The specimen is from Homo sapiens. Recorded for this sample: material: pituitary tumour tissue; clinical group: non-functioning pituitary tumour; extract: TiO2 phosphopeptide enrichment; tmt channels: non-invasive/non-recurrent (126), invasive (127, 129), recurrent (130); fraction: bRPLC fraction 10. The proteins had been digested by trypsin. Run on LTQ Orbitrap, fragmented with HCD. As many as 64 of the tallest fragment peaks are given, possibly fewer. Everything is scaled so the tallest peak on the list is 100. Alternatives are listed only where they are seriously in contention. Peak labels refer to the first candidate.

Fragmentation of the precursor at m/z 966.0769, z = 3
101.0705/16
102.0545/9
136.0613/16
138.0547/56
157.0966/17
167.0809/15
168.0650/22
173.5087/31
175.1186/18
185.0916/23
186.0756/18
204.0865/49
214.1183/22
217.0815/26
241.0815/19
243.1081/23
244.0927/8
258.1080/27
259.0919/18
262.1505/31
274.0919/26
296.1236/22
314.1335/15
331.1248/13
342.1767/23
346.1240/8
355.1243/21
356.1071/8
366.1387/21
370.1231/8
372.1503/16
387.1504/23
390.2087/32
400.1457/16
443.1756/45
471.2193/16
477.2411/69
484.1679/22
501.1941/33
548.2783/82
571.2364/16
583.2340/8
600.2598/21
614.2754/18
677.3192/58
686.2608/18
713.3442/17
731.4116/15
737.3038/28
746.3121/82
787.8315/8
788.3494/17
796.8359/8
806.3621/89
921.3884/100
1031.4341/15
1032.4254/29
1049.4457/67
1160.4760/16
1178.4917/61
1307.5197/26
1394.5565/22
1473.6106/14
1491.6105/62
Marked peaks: y1 = 175.1186 | y2 = 262.1505 | y3 = 390.2087 | y4 = 477.2411 | y5 = 548.2783 | y6 = 677.3192 | y7 = 806.3621 | y8 = 921.3884 | y9 = 1049.4457 | y10 = 1178.4917 | y12 = 1394.5565 | y13 = 1491.6105 | y13^2 = 746.3121 | y14^2 = 796.8359 | b2 = 214.1183 | b3 = 342.1767 | b4 = 471.2193 | b5 = 600.2598 | b6 = 713.3442 | y7-18 = 788.3494 | y9-18 = 1031.4341 | y9-17 = 1032.4254 | y10-18 = 1160.4760 | y13-18 = 1473.6106 | y13-18^2 = 737.3038 | y14-18^2 = 787.8315 | b5-17 = 583.2340 | PS-28 internal = 157.0966 | PS-18 internal = 167.0809 | PS internal = 185.0916 | SE internal = 217.0815 | EE-18 internal = 241.0815 | NQ internal = 243.1081 | EN internal = 244.0927 | QE internal = 258.1080 | EE internal = 259.0919 | PSE-18 internal = 296.1236 | PSE internal = 314.1335 | SEN internal = 331.1248 | SEE internal = 346.1240 | NQE internal = 372.1503 | QEE internal = 387.1504 | PSEE internal = 443.1756 | NQEE internal = 501.1941 | PSEEQ internal = 571.2364 | PSEEQD internal = 686.2608 | Q immonium = 101.0705 | E immonium = 102.0545
Rank 1: VNQEELSENSSSTPSEEQDEEASQSR
ID confidence: high, 99%
Competing matches: nothing close
Mods: none
Formula: C112H178N34O56
Calculated monoisotopic mass: 2895.2126 Da
Error: -1.3 ppm
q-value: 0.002
Observed mass: 2895.209 Da
Residues whose order the peaks leave open: V1-N2, S7-S12, S15-E16